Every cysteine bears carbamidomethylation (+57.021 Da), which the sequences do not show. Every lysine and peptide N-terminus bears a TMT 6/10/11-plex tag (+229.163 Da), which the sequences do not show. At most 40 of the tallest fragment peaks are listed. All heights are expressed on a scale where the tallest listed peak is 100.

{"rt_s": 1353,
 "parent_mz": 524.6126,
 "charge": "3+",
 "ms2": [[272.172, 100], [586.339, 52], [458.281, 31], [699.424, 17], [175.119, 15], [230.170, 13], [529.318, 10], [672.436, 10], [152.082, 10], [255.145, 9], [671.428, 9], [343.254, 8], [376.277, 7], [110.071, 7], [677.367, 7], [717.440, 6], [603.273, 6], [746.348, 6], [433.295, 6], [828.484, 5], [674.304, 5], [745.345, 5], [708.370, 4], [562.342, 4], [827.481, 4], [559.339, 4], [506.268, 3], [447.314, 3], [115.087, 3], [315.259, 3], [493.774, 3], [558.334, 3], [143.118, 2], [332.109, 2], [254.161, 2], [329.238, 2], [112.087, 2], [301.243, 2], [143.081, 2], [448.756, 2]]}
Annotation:
imm R-NH3: 112.087
internal-AA-CO: 115.087
internal-AA: 143.081
y1: 175.119
cleaved tag: 230.170
y2-H2O: 254.161
y2-NH3: 255.145
y2: 272.172
a1: 315.259
internal-SED: 332.109
b1: 343.254
b2: 458.281
b3: 529.318
b4: 586.339
y5: 603.273
a5: 671.428
y6: 674.304
b5: 699.424
y7: 745.345
b6: 827.481
Best candidate: LN[Deamidated]AGLQAASEDPR 0.99
Monoisotopic mass: 1570.8154 Da; Error: +0.4 ppm; Matched intensity: 76%; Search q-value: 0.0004; Protein match: Retinol-binding protein 3 (RBP3, P10745)

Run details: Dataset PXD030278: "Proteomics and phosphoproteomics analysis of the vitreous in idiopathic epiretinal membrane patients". Organism of origin: Homo sapiens. Recorded for this sample: material: vitreous humor. Digestion: trypsin. Note that the data were acquired on Orbitrap Exploris 480 with HCD fragmentation.